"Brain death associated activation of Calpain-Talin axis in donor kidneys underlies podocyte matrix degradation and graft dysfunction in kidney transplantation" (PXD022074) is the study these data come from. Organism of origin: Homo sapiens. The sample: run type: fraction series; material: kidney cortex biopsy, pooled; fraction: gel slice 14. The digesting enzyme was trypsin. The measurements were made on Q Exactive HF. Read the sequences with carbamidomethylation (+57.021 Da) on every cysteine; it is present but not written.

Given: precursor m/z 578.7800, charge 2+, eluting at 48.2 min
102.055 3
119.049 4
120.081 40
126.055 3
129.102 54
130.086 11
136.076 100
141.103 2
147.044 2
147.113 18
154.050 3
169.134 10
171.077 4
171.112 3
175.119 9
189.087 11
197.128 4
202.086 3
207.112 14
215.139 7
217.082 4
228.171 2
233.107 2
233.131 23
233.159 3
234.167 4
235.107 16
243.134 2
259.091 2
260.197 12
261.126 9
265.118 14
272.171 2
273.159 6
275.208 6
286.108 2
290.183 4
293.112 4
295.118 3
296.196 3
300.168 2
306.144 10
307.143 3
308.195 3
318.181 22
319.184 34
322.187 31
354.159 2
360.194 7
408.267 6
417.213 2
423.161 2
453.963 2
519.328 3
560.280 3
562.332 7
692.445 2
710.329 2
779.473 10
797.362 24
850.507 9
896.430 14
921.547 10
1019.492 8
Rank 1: M[Oxidation]LVSCIDFR
Probability correct: 98%
Not ruled out: none
Elemental formula: C49H81N13O15S2
Error: +3.3 ppm
Taxon: Homo sapiens
Order not shown by the fragments: M1-L2, C5-D7
Fragment matches:
120.08	imm(F)
175.12	y1+
197.13	b2-CH4SO+
233.13	a2+
261.13	b2+
296.20	b3-CH4SO+
322.19	y2+
360.19	b3+
710.33	y5+
797.36	y6+
896.43	y7+